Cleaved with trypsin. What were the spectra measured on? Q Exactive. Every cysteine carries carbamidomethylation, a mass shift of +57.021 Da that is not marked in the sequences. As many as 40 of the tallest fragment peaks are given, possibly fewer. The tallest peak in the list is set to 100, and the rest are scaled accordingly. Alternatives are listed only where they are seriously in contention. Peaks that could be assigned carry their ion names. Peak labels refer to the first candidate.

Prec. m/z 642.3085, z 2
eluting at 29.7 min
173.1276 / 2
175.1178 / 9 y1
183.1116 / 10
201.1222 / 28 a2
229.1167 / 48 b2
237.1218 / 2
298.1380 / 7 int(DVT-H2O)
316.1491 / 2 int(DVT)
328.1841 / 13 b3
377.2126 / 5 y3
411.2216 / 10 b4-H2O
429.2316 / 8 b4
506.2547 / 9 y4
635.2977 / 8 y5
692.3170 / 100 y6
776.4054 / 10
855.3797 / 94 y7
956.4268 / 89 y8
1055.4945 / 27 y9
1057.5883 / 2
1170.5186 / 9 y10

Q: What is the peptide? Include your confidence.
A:
1. IDVTYGEETTR (confidence 99%)

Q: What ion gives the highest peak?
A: Identity of m/z 692.3170: y6 - the last 6 residues (GEETTR), charge 1+.

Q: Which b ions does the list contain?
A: b2, b3 and b4.

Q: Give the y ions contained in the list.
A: y1, y3, y4, y5, y6, y7, y8, y9 and y10.

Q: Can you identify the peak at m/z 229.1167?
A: For m/z 229.1167, the assignment is b2: the first 2 residues (ID), charge 1+.